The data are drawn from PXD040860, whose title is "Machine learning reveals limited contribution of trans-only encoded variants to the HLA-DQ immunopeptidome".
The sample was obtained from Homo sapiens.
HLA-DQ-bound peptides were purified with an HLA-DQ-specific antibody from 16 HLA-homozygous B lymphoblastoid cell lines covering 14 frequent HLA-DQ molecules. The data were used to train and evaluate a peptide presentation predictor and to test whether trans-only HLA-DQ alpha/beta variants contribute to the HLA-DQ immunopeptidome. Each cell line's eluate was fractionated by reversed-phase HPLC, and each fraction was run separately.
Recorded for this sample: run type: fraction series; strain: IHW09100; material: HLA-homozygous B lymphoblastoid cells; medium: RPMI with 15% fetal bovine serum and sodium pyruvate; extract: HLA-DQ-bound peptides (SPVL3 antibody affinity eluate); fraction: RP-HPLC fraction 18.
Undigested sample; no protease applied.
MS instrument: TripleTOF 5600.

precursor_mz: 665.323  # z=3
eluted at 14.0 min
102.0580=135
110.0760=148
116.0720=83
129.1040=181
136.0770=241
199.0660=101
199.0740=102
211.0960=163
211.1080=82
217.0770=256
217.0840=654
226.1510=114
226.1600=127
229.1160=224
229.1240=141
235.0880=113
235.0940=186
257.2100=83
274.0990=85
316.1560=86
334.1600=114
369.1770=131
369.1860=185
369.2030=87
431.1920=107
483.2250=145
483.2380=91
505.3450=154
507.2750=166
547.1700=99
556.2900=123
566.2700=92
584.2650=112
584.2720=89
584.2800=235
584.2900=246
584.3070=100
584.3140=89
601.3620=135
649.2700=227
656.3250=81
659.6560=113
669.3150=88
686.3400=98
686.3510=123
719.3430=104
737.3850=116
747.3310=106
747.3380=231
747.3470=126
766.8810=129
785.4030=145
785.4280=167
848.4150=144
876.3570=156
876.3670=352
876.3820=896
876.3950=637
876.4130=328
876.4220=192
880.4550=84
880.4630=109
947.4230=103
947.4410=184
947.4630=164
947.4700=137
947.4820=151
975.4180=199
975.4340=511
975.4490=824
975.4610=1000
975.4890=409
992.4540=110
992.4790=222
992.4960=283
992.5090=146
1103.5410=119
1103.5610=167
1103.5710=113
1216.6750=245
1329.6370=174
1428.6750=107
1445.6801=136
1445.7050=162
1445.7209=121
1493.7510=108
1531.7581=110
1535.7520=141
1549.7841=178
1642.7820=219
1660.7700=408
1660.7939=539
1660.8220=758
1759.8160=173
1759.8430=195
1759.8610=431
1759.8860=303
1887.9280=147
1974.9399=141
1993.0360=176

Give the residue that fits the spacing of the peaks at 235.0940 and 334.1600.
Taking the difference yields 99.0660, in agreement with valine (V), residue mass 99.0684.

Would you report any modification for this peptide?
No, nothing to report.

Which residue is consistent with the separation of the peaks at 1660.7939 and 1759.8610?
Here the gap is 99.0671, a match for valine (V) with its residue mass of 99.0684.

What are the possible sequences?
RPDNTYEVKIDNSQVES [secure, 99%]

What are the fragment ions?
235.0940: y2 | 334.1600: y3 | 369.1860: b3 | 483.2250: b4 | 584.2800: b5 | 747.3380: b6 | 876.3820: b7 | 975.4490: b8 | 1103.5410: b9 | 1445.7050: b12 | 766.8810: b13²⁺ | 1660.7939: b14 | 1759.8610: b15 | 217.0840: y2-H2O | 316.1560: y3-H2O | 747.3470: y13-H2O²⁺ | 566.2700: b5-H2O | 1428.6750: b12-NH3 | 1642.7820: b14-H2O | 719.3430: a6 | 659.6560: parent-NH3³⁺ | 136.0770: immonium Y

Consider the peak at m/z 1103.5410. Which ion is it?
m/z 1103.5410 = b9; the first 9 residues (RPDNTYEVK), charge 1+.

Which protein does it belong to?
Calreticulin (CALR, P27797), residues 177 to 193.